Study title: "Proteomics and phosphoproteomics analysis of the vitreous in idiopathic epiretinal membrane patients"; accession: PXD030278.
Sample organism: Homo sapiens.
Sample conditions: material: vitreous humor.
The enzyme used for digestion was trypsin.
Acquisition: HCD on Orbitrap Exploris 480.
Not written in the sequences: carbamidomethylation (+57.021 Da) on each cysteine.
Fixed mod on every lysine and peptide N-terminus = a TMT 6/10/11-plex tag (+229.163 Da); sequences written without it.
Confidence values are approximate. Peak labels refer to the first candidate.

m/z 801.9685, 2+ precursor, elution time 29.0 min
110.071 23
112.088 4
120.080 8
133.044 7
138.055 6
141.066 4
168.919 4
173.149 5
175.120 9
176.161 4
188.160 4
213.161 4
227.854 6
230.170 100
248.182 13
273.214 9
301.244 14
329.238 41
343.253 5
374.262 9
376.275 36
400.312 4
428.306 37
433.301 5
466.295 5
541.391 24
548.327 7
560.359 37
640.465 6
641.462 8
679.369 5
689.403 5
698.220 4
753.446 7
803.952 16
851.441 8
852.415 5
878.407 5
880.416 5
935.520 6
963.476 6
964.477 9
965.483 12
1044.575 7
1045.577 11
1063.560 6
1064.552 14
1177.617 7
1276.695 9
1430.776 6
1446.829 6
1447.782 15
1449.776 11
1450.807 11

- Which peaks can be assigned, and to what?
  * 133.044 = immonium C(cam)
* 230.170 = intact tag
* 301.244 = a1
* 329.238 = b1
* 376.275 = y1
* 400.312 = a2
* 428.306 = b2
* 541.391 = b3
* 560.359 = y3
* 640.465 = b4
* 689.403 = y4
* 963.476 = y6

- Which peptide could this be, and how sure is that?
  VVLVNCEPSK
P(correct): 0.99
Not ruled out: none close

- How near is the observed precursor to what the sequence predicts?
  From the calculated m/z, 801.9681, an error of +0.5 ppm follows.

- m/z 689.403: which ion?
  The signal at m/z 689.403 is annotated y4: the last 4 residues (EPSK), charge 1+.

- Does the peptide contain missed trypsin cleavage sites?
  No missed cleavages.